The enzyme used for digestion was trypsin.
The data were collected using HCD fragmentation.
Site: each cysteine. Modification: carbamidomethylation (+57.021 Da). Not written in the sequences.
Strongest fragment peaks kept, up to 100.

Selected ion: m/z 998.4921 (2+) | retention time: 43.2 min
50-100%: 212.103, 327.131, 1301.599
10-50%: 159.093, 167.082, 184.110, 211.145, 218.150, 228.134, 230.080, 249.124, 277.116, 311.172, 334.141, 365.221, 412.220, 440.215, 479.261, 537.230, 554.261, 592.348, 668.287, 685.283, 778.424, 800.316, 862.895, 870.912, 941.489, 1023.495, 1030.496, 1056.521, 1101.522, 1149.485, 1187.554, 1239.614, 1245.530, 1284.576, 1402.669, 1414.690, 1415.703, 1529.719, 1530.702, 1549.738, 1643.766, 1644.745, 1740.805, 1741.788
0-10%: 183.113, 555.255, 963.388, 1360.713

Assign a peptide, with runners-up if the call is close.
1) AALPNDINMDYWLNFAK	0.99

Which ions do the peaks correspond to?
218.150: y2
365.221: y3
479.261: y4
592.348: y5
778.424: y6
941.489: y7
1056.521: y8
1187.554: y9
1301.599: y10
1414.690: y11
1529.719: y12
1643.766: y13
1740.805: y14
870.912: y14^2+
1284.576: y10-NH3
184.110: internal-PN-CO
211.145: internal-LP
212.103: internal-PN
228.134: internal-IN
230.080: internal-ND
327.131: internal-PND
440.215: internal-LPND
554.261: internal-PNDIN
159.093: immonium W
1415.703: y11 M+1

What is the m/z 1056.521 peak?
Ion: y8. m/z: 1056.521. Corresponds to the last 8 residues (DYWLNFAK), charge 1+.

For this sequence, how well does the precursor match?
The error is +6.8 ppm, given a calculated m/z of 998.4853.